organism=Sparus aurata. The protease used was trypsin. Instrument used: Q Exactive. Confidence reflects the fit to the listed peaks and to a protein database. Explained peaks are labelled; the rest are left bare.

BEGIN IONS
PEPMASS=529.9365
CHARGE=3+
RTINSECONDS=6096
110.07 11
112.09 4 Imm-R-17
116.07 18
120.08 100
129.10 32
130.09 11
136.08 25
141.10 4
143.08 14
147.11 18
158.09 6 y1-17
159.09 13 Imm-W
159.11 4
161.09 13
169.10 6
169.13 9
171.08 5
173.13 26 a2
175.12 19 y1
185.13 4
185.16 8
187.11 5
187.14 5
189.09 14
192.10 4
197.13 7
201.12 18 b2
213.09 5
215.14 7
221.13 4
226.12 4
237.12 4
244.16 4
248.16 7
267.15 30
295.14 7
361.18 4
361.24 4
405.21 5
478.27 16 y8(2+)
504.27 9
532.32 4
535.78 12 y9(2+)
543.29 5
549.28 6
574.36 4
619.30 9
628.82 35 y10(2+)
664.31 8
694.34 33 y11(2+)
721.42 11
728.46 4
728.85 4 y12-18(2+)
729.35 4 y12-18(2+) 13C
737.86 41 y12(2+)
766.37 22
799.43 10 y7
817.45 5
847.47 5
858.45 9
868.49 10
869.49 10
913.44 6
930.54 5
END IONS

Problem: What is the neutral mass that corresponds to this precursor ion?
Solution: The expression (m/z − 1.00728) × 3 evaluates to 1586.788 Da.

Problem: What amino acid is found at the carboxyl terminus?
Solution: That is arginine (R).

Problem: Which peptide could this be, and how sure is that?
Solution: LSMWDRPEELVGR
Probability: 0.99
Apparently also in the isolation window: STFFNVLTK (2+), giving y1 147.11, b2 189.09, y2 248.16, y3 361.24, y5 574.36, y6 721.42, y7 868.49